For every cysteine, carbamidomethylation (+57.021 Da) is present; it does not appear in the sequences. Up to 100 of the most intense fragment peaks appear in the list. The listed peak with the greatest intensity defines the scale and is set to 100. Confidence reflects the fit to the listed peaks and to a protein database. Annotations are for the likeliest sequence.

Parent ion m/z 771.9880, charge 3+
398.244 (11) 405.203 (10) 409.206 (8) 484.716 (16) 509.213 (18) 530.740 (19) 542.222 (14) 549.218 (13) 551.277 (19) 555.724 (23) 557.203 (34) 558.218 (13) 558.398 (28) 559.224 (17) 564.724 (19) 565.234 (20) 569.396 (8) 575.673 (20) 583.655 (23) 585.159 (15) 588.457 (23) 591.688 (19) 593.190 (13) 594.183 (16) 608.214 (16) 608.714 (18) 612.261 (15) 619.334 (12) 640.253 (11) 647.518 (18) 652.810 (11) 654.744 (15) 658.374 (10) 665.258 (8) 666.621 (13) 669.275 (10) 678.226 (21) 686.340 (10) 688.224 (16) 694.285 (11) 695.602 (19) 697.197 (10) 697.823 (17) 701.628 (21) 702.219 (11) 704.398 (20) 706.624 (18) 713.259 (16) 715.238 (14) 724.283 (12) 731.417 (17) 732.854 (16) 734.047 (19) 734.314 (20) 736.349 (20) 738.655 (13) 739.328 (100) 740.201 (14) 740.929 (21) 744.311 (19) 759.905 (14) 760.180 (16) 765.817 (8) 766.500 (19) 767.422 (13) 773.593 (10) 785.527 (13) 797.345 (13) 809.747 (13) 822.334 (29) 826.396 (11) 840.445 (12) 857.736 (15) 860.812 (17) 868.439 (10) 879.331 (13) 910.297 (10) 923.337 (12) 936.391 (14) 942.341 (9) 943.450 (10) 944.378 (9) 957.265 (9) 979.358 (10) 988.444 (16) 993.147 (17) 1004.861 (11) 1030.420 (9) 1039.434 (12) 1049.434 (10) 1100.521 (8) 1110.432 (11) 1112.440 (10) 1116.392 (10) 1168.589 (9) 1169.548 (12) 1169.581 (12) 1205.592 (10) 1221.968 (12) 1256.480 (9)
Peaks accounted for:
ion	m/z
y4	565.234
y6	822.334
y9++	608.214
y14++	879.331
b6	686.340
y8-H2O	1030.420
y9-H3PO4++	559.224
y13-H3PO4++	765.817
b9-H2O++	484.716
b13-H3PO4++	697.823
precursor-H3PO4+++	739.328
y9++ isotope	608.714
Possible peptides:
- KAEDIENDALS(+79.97)PEEQEECK | fairly high
Mods: phosphorylation on S11
Monoisotopic mass: 2312.9356 Da
Precursor error: +2.9 ppm
Explained intensity: 18%
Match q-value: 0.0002
Protein match: E3 SUMO-protein ligase RanBP2 (RANBP2, P49792)
Location: 690-708
Species: Homo sapiens
Observed mass: 2312.942 Da
Order taken from the database: K1-I5, N7-L10, S11-E13, E14-Q15, E16-K19

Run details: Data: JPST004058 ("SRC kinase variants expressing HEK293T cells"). Sample origin: Homo sapiens. Experimental condition: strain: HEK293T; material: cell lysate; extract: TiO2 phosphopeptide enrichment. The enzyme used for digestion was trypsin.